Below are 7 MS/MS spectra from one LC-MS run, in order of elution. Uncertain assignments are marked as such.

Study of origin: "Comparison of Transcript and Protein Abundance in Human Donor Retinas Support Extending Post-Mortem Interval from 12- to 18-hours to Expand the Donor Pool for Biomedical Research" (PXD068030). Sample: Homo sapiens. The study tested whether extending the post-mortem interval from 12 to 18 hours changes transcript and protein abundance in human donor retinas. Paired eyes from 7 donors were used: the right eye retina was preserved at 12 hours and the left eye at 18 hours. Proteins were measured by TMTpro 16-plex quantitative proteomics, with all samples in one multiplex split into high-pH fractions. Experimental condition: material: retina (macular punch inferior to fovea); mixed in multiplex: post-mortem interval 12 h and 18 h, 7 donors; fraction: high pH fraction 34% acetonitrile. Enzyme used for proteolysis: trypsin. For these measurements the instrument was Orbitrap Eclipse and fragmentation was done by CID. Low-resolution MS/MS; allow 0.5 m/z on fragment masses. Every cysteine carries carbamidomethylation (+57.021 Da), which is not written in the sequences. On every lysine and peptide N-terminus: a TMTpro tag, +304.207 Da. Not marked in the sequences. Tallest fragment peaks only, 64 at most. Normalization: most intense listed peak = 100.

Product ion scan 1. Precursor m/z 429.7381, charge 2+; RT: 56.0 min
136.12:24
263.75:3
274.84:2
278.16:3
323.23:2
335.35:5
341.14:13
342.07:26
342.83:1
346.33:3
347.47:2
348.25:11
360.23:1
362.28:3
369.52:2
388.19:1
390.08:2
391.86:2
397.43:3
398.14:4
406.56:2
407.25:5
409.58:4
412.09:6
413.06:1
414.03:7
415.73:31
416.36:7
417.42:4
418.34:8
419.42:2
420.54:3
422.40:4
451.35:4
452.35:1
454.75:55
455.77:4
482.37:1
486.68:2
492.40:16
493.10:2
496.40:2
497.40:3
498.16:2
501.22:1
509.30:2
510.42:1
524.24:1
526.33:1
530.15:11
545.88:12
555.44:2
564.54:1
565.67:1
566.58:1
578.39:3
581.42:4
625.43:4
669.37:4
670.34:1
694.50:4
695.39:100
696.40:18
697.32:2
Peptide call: unassigned

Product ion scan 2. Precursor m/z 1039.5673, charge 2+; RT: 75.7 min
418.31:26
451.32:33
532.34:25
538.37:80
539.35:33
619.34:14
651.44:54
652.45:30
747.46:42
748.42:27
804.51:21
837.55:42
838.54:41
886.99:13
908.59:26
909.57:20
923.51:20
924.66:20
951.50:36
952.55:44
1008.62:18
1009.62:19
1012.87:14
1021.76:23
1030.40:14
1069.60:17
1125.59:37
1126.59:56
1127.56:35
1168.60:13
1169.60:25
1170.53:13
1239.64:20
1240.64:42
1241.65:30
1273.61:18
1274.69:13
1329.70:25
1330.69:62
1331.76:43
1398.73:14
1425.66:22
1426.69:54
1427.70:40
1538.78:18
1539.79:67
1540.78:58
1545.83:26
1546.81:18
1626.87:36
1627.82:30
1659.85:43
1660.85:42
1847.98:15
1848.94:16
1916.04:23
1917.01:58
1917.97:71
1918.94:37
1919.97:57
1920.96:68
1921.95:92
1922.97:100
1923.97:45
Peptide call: none found

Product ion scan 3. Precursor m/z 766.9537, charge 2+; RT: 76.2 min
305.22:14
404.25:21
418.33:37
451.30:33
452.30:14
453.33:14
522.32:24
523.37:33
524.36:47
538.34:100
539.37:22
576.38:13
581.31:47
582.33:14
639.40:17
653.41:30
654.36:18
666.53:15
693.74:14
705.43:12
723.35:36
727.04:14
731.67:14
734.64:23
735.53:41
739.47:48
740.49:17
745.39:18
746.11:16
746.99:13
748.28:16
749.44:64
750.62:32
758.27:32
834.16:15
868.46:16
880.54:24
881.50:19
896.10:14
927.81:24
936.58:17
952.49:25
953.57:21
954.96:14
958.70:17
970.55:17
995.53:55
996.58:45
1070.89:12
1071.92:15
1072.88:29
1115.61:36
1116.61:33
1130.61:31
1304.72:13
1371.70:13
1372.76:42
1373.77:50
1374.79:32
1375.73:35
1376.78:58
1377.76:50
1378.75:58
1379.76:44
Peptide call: LYWLDSK, 0.65
Peak annotations:
b1+	418.33
y1+	451.30
y1+ isotope	452.30
y2+	538.34
y2+ isotope	539.37
b2+	581.31
b2+ isotope	582.33
y3+	653.41
a3+	739.47
b3-H2O+	749.44
b3-H2O+ isotope	750.62
parent-H2O++	758.27
b4+	880.54
y5+	952.49
b5+	995.53
b5+ isotope	996.58
y6+	1115.61

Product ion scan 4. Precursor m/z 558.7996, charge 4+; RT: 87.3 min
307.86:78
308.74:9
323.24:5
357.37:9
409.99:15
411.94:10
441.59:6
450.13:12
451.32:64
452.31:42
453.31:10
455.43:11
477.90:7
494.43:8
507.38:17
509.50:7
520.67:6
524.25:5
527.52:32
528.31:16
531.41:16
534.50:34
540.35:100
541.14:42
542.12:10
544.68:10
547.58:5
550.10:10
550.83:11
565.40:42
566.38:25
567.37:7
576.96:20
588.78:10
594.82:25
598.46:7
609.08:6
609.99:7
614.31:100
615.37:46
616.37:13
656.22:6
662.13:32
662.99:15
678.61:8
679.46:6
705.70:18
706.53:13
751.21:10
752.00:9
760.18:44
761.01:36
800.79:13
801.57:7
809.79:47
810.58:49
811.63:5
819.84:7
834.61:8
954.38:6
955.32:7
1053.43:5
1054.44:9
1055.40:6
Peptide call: unassigned

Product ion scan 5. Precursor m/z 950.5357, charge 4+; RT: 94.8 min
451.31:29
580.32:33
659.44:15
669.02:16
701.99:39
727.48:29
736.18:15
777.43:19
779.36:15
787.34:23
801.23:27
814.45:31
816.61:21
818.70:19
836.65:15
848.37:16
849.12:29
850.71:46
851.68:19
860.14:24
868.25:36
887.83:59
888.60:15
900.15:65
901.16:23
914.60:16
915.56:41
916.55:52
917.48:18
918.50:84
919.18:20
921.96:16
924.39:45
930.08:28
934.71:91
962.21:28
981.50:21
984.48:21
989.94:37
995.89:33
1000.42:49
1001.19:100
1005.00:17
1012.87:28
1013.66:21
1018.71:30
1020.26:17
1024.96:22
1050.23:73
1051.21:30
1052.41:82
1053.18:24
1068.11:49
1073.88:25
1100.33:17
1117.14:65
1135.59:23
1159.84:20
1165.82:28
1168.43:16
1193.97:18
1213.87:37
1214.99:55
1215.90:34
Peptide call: unknown

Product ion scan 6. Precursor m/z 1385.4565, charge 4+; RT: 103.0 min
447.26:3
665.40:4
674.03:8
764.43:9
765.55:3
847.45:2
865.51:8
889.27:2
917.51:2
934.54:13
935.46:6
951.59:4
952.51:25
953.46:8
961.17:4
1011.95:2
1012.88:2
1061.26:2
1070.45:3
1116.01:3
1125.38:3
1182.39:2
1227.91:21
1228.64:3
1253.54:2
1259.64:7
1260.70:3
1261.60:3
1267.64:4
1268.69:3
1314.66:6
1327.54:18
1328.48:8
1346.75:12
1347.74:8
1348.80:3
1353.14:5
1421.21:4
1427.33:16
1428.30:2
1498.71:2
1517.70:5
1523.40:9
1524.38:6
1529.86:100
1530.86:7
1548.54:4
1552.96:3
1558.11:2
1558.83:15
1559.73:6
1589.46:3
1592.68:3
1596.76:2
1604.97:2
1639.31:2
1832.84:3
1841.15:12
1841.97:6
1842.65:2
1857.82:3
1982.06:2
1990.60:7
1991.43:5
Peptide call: unassigned

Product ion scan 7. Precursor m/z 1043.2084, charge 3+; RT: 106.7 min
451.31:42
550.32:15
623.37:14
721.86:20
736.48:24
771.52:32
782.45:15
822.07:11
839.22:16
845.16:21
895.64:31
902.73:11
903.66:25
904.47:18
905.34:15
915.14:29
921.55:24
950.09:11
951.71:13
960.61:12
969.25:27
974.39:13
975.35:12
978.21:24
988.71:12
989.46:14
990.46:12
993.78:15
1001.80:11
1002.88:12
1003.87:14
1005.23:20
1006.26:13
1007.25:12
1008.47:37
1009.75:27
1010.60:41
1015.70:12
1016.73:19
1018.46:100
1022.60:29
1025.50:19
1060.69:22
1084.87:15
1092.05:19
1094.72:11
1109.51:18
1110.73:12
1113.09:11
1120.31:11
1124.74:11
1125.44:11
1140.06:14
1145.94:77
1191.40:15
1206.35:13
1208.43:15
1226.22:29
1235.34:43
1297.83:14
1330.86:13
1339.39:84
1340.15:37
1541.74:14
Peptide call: MFPSQGFTEIVFCAVTSNEQVK, 0.90
Peak annotations:
y1+	451.31
y2+	550.32
b11++	771.52
b12++	845.16
b5+	895.64
y5+	921.55
b14-H2O++	951.71
b14++	960.61
y6+	1008.47
b16++	1060.69
y7+	1109.51
b21++	1339.39
b11+	1541.74